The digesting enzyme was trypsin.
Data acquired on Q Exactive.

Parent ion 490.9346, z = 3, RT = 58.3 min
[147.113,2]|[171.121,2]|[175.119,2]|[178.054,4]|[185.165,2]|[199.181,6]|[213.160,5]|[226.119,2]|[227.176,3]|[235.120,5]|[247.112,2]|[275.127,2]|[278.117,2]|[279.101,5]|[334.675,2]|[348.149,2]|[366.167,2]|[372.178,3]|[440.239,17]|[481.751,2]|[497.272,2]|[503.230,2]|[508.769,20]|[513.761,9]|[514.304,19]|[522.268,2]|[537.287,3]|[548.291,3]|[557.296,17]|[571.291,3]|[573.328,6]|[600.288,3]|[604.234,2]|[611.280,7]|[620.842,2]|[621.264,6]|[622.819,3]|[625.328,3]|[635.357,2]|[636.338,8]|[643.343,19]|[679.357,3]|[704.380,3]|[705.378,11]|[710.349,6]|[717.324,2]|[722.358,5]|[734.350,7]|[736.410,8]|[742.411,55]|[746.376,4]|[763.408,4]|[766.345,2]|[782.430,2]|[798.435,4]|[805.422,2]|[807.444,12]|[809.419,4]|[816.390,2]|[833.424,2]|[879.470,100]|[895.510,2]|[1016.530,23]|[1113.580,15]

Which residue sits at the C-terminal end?
Arginine, written R.

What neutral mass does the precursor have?
A neutral mass of 1469.782 Da follows from (m/z − 1.00728) × 3.

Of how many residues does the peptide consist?
The peptide has 12 residues.

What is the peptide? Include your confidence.
ILMPHHVEPLER (very high)

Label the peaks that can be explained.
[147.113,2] unknown|[171.121,2] unknown|[175.119,2] y1|[178.054,4] unknown|[185.165,2] unknown|[199.181,6] a2|[213.160,5] unknown|[226.119,2] unknown|[227.176,3] b2|[235.120,5] int(PH)|[247.112,2] unknown|[275.127,2] int(HH)|[278.117,2] unknown|[279.101,5] unknown|[334.675,2] unknown|[348.149,2] unknown|[366.167,2] unknown|[372.178,3] int(PHH)|[440.239,17] y7^2|[481.751,2] unknown|[497.272,2] y4-NH3|[503.230,2] unknown|[508.769,20] y8^2|[513.761,9] unknown|[514.304,19] y4|[522.268,2] unknown|[537.287,3] unknown|[548.291,3] y9-H2O^2|[557.296,17] y9^2|[571.291,3] unknown|[573.328,6] unknown|[600.288,3] int(PHHVE)|[604.234,2] unknown|[611.280,7] unknown|[620.842,2] unknown|[621.264,6] unknown|[622.819,3] y10^2|[625.328,3] y5-H2O|[635.357,2] unknown|[636.338,8] unknown|[643.343,19] y5|[679.357,3] y11^2|[704.380,3] unknown|[705.378,11] unknown|[710.349,6] unknown|[717.324,2] unknown|[722.358,5] unknown|[734.350,7] unknown|[736.410,8] unknown|[742.411,55] y6|[746.376,4] unknown|[763.408,4] unknown|[766.345,2] unknown|[782.430,2] unknown|[798.435,4] unknown|[805.422,2] unknown|[807.444,12] unknown|[809.419,4] unknown|[816.390,2] unknown|[833.424,2] unknown|[879.470,100] y7|[895.510,2] unknown|[1016.530,23] y8|[1113.580,15] y9